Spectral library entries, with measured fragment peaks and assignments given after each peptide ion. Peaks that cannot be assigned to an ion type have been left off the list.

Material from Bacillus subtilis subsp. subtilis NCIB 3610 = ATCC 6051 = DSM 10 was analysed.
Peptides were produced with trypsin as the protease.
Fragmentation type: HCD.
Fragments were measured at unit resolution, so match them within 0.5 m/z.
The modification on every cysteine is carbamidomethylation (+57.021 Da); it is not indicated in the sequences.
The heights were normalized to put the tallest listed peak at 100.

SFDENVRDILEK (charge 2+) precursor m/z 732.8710
207.13 ... 100.00 a2
235.10 ... 22.62 b2
258.15 ... 47.48 y2-H2O
276.18 ... 33.58 y2
350.14 ... 15.59 b3
389.24 ... 19.54 y3
479.16 ... 3.17 b4
493.92 ... 4.14 y8^2
502.27 ... 14.59 y4
558.44 ... 16.79 y9^2
615.93 ... 11.47 y10^2
617.26 ... 3.71 y5
692.32 ... 3.79 b6
724.14 ... 11.37 prec-H2O^2
773.36 ... 9.45 y6
848.38 ... 6.37 b7
946.28 ... 5.00 b8-NH3
963.35 ... 54.42 b8
964.49 ... 14.44 b8 isotope
969.41 ... 7.39 y8-NH3
970.45 ... 3.37 y8-NH3 isotope
986.48 ... 10.12 y8
987.61 ... 6.34 y8 isotope
1048.50 ... 13.11 a9
1076.45 ... 30.52 b9
1077.52 ... 12.70 b9 isotope
1115.58 ... 9.42 y9
1116.67 ... 3.66 y9 isotope
1161.56 ... 22.33 a10
1189.51 ... 32.94 b10
1190.61 ... 19.93 b10 isotope
Est. probability: 0.99

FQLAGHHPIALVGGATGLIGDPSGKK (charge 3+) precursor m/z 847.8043
276.09 ... 34.59 b2
332.15 ... 8.80 y3
419.18 ... 8.65 y4
498.21 ... 11.27 y5-H2O
516.21 ... 100.00 y5
537.00 ... 96.32 b10^2 or y11^2
631.18 ... 9.70 y6
643.07 ... 13.49 b12^2
688.28 ... 32.80 y7
689.29 ... 15.48 y7 isotope
699.96 ... 17.69 b14^2
735.36 ... 11.93 y16^2 or b15^2
791.33 ... 26.84 b7
801.26 ... 22.67 y8
971.35 ... 15.37 y10
1072.51 ... 23.15 y11 or b10
1134.07 ... 9.51 b24^2 or y24^2
1197.62 ... 21.73 y25^2
Est. probability: 0.99

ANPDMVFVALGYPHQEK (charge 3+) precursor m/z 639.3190
258.13 ... 19.93 y2-H2O
276.20 ... 19.73 y2
319.83 ... 30.47 y5^2
387.18 ... 15.51 y3-NH3
404.20 ... 19.78 y3
486.26 ... 14.06 y8^2
521.97 ... 26.31 y9^2
541.17 ... 26.36 y4
558.32 ... 17.99 b11^2
577.76 ... 59.00 y15^3
611.17 ... 23.15 b6-NH3
645.08 ... 22.72 y11^2
760.33 ... 41.54 y13^2
801.37 ... 38.32 y6
802.41 ... 13.51 y6 isotope
858.38 ... 100.00 y7
859.40 ... 24.59 y7 isotope
866.11 ... 32.85 y15^2
971.43 ... 43.37 y8
972.49 ... 16.73 y8 isotope
1042.47 ... 56.42 y9
1043.57 ... 29.09 y9 isotope
1141.55 ... 20.50 y10
1142.48 ... 18.08 y10 isotope
Est. probability: 0.99